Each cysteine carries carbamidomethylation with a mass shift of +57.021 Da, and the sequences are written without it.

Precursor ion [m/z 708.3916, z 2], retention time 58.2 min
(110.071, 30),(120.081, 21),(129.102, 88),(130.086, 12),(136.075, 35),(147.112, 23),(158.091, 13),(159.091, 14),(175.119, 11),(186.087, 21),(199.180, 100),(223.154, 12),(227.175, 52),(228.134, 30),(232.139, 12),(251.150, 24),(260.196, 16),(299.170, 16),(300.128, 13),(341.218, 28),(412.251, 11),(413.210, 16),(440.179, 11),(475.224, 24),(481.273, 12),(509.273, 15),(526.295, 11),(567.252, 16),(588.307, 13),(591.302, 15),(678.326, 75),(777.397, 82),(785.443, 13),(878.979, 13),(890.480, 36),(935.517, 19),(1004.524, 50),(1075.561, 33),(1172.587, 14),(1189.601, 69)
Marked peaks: 147.11 y1, 260.20 y2, 591.30 y5, 678.33 y6, 777.40 y7, 890.48 y8, 1004.52 y9, 1075.56 y10, 1189.60 y11, 227.18 b2, 341.22 b3, 412.25 b4, 526.30 b5, 129.10 y1-18, 130.09 y1-17, 509.27 b5-17, 199.18 a2, 158.09 internal-NA-28, 186.09 internal-NA, 228.13 internal-LN, 299.17 internal-LNA, 300.13 internal-NAN
First choice: ILNANLVSSDELK (near certain, 99%)
Modified residues: none | Calculated monoisotopic mass: 1414.7668 Da | Intensity explained: 72% | Bond coverage: 9 of 12 | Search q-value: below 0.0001 | Measured neutral mass: 1414.769 Da | Residues the ladder does not order: S9-E11

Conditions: organism=Nasonia vitripennis. The proteins had been digested by trypsin. Acquired on Q Exactive HF.